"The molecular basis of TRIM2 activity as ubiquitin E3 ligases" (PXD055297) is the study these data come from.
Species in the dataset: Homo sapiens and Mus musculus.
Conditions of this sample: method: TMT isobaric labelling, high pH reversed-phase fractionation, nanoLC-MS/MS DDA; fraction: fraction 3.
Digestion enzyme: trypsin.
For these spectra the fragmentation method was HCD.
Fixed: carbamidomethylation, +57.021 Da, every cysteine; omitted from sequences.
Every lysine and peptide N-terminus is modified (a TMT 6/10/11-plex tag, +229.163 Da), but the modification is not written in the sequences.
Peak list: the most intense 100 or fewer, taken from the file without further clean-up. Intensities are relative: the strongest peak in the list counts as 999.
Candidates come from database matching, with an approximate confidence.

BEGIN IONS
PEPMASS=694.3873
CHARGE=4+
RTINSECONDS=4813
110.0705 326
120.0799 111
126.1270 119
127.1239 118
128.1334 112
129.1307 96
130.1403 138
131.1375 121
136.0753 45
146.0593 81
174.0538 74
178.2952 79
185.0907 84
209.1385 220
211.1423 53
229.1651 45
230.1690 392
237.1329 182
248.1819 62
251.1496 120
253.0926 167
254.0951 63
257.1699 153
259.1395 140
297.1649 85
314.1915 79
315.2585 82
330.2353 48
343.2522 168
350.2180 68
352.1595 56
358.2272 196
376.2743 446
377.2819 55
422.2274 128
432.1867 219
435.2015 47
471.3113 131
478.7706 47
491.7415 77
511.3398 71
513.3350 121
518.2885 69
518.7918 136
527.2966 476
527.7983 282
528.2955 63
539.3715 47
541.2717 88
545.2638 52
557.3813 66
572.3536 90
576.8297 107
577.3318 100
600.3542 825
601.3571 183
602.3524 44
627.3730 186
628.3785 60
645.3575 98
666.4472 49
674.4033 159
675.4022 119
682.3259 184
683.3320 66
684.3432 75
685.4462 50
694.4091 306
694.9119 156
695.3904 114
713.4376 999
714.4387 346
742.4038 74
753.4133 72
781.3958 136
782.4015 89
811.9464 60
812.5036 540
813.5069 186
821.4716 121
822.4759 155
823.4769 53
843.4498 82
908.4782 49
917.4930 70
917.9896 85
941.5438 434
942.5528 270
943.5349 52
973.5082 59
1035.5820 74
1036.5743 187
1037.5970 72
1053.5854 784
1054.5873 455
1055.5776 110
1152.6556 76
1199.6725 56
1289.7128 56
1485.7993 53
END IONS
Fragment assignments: y1 +K (376.2743), y2 +H (513.3350), y2++ (257.1699), y3 +N (627.3730), y3++ (314.1915), y4 +D (742.4038), y5 +T (843.4498), y5++ (422.2274), y6++ +L (478.7706), y7 +P (1053.5854), y7++ (527.2966), y8 +V (1152.6556), y8++ (576.8297), y9 +H (1289.7128), y9++ (645.3575), y14++ (917.4930), b1 +Q (358.2272), b2 +L (471.3113), b3 +E (600.3542), b4 +L (713.4376), b5 +V (812.5036), b6 +E (941.5438), b11 (1485.7993), b12++ +H (811.9464), y7-H2O (1035.5820), y7-H2O++ (518.2885), y14-H2O++ (908.4782), y15-NH3++ (973.5082), a1 (330.2353), a3 (572.3536), a4 (685.4462), internal PS (185.0907), internal HV-CO (209.1385), internal PL (211.1423), internal HV (237.1329), internal IH (251.1496), internal IHV (350.2180), internal PSGW(+3.99) (432.1867), internal PSGW(+3.99)IH (682.3259), immonium H (110.0705), tag ion (230.1690), tag reporter (126.1270), tag reporter (127.1239), tag reporter (128.1334), tag reporter (129.1307), tag reporter (130.1403), tag reporter (131.1375), y7++ iso1 (527.7983), y7++ iso2 (528.2955), y8++ iso1 (577.3318), b3 iso1 (601.3571), y3 iso1 (628.3785), internal PSGW(+3.99)IH iso1 (683.3320), b4 iso1 (714.4387), b5 iso1 (813.5069), y14++ iso1 (917.9896), b6 iso1 (942.5528), y7 iso1 (1054.5873)
Peptide matches:
1. QLELVEPSGW(+3.99)IHVPLTDNHK, highly likely, 85%
Molecular formula: C120[13C]8H202N30[15N]2O36
Matched intensity: 74%
Neutral mass: 2773.520 Da
Residues the ladder does not order: P7-I11